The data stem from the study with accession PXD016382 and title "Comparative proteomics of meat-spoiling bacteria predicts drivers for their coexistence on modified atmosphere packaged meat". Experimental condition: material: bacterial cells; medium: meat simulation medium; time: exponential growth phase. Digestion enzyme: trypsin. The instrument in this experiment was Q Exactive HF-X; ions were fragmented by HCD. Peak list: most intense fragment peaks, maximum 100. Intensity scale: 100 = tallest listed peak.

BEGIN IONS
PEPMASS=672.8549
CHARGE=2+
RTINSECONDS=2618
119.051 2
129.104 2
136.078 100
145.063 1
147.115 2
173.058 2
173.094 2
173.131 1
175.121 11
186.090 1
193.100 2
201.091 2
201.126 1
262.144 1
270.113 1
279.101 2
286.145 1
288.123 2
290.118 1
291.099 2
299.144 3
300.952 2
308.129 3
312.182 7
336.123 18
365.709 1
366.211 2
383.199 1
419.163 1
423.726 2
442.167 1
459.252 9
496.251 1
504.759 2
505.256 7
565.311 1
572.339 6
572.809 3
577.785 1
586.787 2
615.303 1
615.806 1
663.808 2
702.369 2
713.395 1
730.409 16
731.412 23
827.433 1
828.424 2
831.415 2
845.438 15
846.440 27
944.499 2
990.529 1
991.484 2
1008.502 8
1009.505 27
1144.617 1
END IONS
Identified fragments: 147.115 [y1 +K], 262.144 [y2 +D], 565.311 [y5 +GFV], 702.369 [y6 +H], 831.415 [y7 +E], 944.499 [y8 +L], 1144.617 [y10 +SL], 572.809 [y10²⁺], 201.091 [b2 +AE], 288.123 [b3 +S], 129.104 [y1-H2O], 270.113 [b3-H2O], 383.199 [b4-H2O], 173.094 [a2]
Peptide matches:
1) AESLLEHGFVDK (high, 90%)
Modified residues: none | Formula: C60H93N15O20 | Error: +17.2 ppm | Explained intensity: 7% | From protein: Acetyl-coenzyme A carboxylase carboxyl transferase subunit beta (accD, A0AAW9K127) | Location: 254-265 | Taxon: Carnobacterium maltaromaticum | Measured neutral mass: 1343.695 Da | Order taken from the database: A1-E2, G8-V10
Probably co-isolated: DGYYDGTIFHR, 2+, precursor 672.31. Ions: 173.058 [b2], 175.121 [y1], 312.182 [y2], 336.123 [b3], 459.252 [y3], 572.339 [y4], 730.409 [y6], 845.438 [y7], 1008.502 [y8]